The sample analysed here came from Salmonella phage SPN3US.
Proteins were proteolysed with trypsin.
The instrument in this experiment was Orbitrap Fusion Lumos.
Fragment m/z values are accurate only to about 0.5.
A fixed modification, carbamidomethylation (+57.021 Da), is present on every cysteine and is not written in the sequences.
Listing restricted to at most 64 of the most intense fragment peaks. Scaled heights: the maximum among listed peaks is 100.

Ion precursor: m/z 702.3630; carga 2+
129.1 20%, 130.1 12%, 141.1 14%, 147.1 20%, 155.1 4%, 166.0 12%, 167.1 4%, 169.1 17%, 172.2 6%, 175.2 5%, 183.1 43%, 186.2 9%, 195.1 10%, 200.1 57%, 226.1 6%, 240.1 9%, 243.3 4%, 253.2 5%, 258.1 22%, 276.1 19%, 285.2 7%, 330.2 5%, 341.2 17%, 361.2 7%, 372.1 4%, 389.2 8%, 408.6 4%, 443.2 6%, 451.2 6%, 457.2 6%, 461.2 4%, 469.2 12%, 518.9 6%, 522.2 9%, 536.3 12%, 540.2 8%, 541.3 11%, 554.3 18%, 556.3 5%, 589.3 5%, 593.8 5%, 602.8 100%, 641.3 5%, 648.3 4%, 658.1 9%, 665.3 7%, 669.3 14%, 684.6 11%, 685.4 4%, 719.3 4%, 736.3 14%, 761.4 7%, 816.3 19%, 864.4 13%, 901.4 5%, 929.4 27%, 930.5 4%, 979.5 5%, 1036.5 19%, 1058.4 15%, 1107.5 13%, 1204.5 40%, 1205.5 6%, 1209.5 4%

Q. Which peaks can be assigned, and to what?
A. y1 +K = 147.1 | y2 +E = 276.1 | y3 +I = 389.2 | y4 +F = 536.3 | y5 +E = 665.3 | y6 +A = 736.3 | y7 +K = 864.4 | y8 +D = 979.5 | y9 +G = 1036.5 | y9++ = 518.9 | y10 +A = 1107.5 | y10++ = 554.3 | y11 +P = 1204.5 | y11++ = 602.8 | b2 +AQ = 200.1 | b6 = 540.2 | y1-H2O = 129.1 | y2-H2O = 258.1 | y3-NH3 = 372.1 | y5-NH3 = 648.3 | y6-NH3 = 719.3 | b2-NH3 = 183.1 | b6-H2O = 522.2 | a2 = 172.2 | y11 M+1 = 1205.5

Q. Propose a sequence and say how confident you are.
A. AQPAGDKAEFIEK, probability 0.99